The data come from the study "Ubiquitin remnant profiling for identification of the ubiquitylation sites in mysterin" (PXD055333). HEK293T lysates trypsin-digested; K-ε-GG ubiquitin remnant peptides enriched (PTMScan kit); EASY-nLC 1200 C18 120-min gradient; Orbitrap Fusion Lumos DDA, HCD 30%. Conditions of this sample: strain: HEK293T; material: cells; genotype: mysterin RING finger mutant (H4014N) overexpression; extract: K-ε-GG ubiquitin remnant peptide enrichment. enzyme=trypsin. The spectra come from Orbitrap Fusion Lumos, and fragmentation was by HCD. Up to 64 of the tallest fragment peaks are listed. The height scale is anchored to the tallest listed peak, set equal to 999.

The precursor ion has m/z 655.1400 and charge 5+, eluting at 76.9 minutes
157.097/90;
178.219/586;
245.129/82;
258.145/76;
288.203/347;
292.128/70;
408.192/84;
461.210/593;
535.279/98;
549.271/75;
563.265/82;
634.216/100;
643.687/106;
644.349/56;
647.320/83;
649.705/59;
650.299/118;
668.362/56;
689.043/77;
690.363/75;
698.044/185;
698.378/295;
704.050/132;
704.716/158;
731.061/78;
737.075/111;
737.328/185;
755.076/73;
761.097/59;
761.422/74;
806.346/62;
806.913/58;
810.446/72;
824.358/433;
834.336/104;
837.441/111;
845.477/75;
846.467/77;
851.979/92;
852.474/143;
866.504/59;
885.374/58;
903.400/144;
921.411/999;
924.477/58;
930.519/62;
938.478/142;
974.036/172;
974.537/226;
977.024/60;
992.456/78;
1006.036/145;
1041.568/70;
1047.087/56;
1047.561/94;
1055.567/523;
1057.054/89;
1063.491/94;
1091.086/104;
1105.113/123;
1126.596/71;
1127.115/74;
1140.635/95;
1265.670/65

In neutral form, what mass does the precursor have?
The m/z less the proton mass (1.00728), all multiplied by 5, is 3270.664 Da.

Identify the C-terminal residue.
That is arginine (R).

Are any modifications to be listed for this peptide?
Yes. Reportable: a diglycine remnant of ubiquitin on K11 and carbamidomethylation on C26.

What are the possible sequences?
VGTYQLAIVAK[GG]HHGIPFYVAAPSSSC[Carbamidomethyl]DLR
Posterior probability: 0.99
Lower-ranked matches: none in contention

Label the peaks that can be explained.
921.41 is y(8), 461.21 is y(8)++, 1055.57 is b(18)++, 824.36 is y(7), 288.20 is y(2), 974.54 is b(17)++ iso1, 737.33 is y(6), 974.04 is b(17)++, 903.40 is y(8)-H2O, 852.47 is b(15)++ iso1, 704.05 is b(18)+++, 1105.11 is b(19)++, 650.30 is y(5), 737.08 is b(19)+++, 634.22 is internal PSSSC[Carbamidomethyl]D, 1140.64 is b(20)++, 1063.49 is y(10), 851.98 is b(15)++, 157.10 is b(2), 408.19 is internal PFY, 245.13 is internal PF, 563.27 is y(4), 992.46 is y(9), 846.47 is b(8), 258.15 is b(3), 549.27 is b(5), 806.35 is y(7)-H2O, 644.35 is b(6)-H2O

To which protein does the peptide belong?
Methylthioribose-1-phosphate isomerase (MRI1, Q9BV20), residues 260 to 288.

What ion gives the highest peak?
The peak at m/z 921.411 is y(8): the last 8 residues (PSSSCDLR), charge 1+.

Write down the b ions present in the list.
b2, b3, b5, b8, b15, b17, b18, b19 and b20.